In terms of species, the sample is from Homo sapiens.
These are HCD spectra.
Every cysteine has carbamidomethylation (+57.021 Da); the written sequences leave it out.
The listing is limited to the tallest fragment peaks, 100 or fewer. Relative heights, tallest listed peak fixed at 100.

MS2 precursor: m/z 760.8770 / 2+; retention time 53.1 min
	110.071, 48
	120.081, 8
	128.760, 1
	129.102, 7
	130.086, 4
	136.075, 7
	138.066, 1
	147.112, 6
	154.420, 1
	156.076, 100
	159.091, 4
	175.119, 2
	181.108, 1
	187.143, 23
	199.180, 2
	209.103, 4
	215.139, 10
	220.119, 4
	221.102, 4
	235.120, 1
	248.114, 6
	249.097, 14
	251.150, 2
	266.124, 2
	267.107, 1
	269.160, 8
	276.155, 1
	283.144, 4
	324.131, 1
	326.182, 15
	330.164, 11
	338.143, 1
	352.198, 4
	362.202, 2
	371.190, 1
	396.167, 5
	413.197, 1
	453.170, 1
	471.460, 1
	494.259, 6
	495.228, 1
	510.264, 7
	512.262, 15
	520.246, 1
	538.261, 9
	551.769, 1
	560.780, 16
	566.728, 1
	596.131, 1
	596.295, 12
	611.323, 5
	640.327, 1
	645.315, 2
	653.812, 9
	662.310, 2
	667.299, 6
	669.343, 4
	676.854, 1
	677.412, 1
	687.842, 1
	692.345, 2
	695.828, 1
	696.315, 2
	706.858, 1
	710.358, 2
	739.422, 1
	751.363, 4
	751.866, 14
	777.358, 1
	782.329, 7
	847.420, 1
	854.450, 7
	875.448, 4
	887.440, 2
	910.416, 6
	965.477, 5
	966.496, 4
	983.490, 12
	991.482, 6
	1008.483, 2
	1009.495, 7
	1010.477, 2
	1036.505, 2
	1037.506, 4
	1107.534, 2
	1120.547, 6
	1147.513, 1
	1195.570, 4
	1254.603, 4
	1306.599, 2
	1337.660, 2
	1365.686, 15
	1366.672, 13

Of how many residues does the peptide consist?
Its length is 13 residues.

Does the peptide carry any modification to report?
No, there is none to report.

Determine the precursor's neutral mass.
1519.739 Da; that is (m/z − 1.00728) times 2.

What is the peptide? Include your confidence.
TLDAHEDKVWGLH - near certain

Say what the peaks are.
y1	156.076
y2	269.160
y3	326.182
y4	512.262
y5	611.323
y6	739.422
y7	854.450
y8	983.490
y9	1120.547
y9^2+	560.780
y10^2+	596.295
y11	1306.599
y11^2+	653.812
y12^2+	710.358
b2	215.139
b3	330.164
b5	538.261
b6	667.299
b7	782.329
b8	910.416
b9	1009.495
b10	1195.570
b12	1365.686
y1-18	138.066
y2-18	251.150
y8-18	965.477
y9-18^2+	551.769
b5-18	520.246
b9-18	991.482
a2	187.143
a5	510.264
prec-18^2+	751.866
AH-28 internal	181.108
AH internal	209.103
HE-18 internal	249.097
HE internal	267.107
DAH internal	324.131
AHE internal	338.143
DAHE internal	453.170
immonium H	110.071
immonium W	159.091

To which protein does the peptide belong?
Transducin beta-like protein 3 (TBL3, Q12788), residues 600 to 612.

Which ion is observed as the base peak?
m/z 156.076 is labelled y1, which refers to the last residue (H), charge 1+.

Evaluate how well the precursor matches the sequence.
A theoretical m/z of 760.8782 puts the error at -1.6 ppm.

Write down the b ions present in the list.
b2, b3, b5, b6, b7, b8, b9, b10 and b12.